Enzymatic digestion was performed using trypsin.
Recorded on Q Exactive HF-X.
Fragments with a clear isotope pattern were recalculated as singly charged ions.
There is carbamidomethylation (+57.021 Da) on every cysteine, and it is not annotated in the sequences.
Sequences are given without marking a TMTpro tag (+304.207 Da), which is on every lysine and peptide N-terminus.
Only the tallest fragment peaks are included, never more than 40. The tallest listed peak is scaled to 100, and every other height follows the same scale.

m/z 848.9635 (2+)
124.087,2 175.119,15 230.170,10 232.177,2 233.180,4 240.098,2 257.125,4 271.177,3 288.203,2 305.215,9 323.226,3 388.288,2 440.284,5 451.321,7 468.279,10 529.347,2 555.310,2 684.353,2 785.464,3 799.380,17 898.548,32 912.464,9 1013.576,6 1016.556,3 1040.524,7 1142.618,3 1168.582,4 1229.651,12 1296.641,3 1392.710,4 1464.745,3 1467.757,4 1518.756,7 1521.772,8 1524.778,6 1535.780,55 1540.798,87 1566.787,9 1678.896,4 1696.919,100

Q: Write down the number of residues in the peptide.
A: 11 amino acid residues.

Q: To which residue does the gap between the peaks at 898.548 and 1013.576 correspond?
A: Here the gap is 115.028, a match for aspartate (D) with its residue mass of 115.027.

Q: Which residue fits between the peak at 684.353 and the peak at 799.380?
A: The difference is 115.027, which corresponds to aspartate (D), residue mass 115.027.

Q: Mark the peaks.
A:
1696.919 parent
898.548 y7
799.380 b4
175.119 y1
1229.651 y10
468.279 b1
912.464 b5
305.215 cleaved tag
1040.524 b6
1013.576 y8
440.284 a1
1392.710 b9-NH3
1168.582 b7
1296.641 b8
785.464 y6
271.177 y2-NH3
1142.618 y9
684.353 b3
555.310 b2
288.203 y2
529.347 y4

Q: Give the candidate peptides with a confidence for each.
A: YSEDIQQQIIR
How sure: firm
Next best: none close